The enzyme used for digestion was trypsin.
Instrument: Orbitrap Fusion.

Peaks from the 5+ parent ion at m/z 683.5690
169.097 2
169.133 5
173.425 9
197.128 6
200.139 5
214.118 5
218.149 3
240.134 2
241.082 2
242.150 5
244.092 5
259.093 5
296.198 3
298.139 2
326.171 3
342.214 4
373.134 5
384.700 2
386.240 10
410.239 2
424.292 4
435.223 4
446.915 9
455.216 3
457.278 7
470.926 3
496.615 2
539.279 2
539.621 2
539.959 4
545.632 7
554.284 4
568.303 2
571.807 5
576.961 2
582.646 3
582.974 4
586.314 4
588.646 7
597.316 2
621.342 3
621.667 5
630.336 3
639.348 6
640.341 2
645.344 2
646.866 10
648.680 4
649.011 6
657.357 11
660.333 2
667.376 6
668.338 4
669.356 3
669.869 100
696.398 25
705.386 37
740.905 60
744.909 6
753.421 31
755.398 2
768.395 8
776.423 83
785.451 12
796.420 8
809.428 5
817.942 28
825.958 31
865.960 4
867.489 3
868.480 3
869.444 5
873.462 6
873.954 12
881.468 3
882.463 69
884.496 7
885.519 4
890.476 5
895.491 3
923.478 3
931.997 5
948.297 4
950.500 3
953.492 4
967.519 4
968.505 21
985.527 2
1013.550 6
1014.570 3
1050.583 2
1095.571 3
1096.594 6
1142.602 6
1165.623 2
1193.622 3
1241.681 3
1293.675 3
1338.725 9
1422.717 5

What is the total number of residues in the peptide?
Its length is 34 residues.

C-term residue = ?
Lysine, written K.

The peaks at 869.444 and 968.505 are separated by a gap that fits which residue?
gap=99.061; residue=valine (V); residue mass=99.068

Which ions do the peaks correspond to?
y2 +AK 218.149; y4 +PA 386.240; y5 +A 457.278; y6 +E 586.314; y7 +A 657.357; y8 +K 785.451; y11 +EEV 1142.602; y11++ 571.807; y12 +V 1241.681; y12++ 621.342; y13 +P 1338.725; y13++ 669.869; y13+++ 446.915; y14++ +A 705.386; y15++ +A 740.905; y16++ +A 776.423; y17++ +V 825.958; y18++ +E 890.476; b3 +AAA 214.118; b4 +K 342.214; b7 +PAE 639.348; b8 +E 768.395; b8++ 384.700; b9 +T 869.444; b9++ 435.223; b10 +V 968.505; b11 +K 1096.594; b13++ +PV 646.866; b14++ +V 696.398; b15++ +N 753.421; b16++ +E 817.942; b16+++ 545.632; b17++ +E 882.463; b17+++ 588.646; b18++ +V 931.997; b18+++ 621.667; b19++ +A 967.519; b19+++ 645.344; y2-H2O 200.139; y9-NH3 867.489; y18-H2O++ 881.468; b10-H2O 950.500; b15-NH3++ 744.909; b16-NH3++ 809.428; b17-H2O++ 873.462; b17-NH3++ 873.954; b18-NH3++ 923.478; int PA 169.097; int PV-CO 169.133; int PV 197.128; int AAP 240.134; int EE-H2O 241.082; int VAA 242.150; int NE 244.092; int EE 259.093; int PVV 296.198; int PAE 298.139; int PVE 326.171; int NEE 373.134; int PVVN 410.239; int VKPV 424.292; int PVEE 455.216; int PVVNE 539.279; int PVEEV 554.284

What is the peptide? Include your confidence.
AAAKPAEETVKPVVNEEVAAAPVEEVKAEAPAAK (0.99)

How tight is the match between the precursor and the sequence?
The theoretical m/z is 683.5691, which gives an error of -0.1 ppm.

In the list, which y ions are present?
y2, y4, y5, y6, y7, y8, y11, y12, y13, y14, y15, y16, y17 and y18.

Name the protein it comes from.
DUF6465 family protein (WMQ36_26650, A0ABV1DDV7, Enterocloster hominis), residues 10 to 43.

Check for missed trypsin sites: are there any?
Missed after K27; count 1.